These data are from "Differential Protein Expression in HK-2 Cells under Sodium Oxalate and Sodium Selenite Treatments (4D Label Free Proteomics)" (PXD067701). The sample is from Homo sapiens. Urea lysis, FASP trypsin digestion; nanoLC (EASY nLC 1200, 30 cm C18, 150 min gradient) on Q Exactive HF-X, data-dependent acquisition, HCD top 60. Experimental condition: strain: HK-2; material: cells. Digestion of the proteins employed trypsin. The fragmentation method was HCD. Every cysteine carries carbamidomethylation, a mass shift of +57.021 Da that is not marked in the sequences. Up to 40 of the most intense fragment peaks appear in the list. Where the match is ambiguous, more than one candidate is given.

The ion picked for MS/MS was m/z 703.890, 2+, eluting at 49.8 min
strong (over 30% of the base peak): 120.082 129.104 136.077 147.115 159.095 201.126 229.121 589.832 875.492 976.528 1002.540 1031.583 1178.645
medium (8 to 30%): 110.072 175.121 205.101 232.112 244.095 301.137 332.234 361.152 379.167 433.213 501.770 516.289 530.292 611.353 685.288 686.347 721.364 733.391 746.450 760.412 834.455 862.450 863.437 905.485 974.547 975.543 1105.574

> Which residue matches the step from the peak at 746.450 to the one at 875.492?
For a gap of 129.042, the match is glutamate (E), with residue mass 129.043.

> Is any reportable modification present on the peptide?
Nope.

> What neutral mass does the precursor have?
It is 1405.765 Da, since (m/z − 1.00728) × 2 gives that value.

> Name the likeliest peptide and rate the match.
1. DIFGVEETAIGKK, probability 99%

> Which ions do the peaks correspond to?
{"147.12": "y1", "332.23": "y3", "746.45": "y7", "875.49": "y8", "974.55": "y9", "1031.58": "y10", "516.29": "y10(2+)", "1178.65": "y11", "589.83": "y11(2+)", "229.12": "b2", "433.21": "b4", "129.10": "y1-18", "201.13": "a2", "205.10": "internal FG", "120.08": "Imm-F", "975.54": "y9 13C"}

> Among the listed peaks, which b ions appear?
b2 and b4.

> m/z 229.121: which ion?
That peak, m/z 229.121, is b2: the first 2 residues (DI), charge 1+.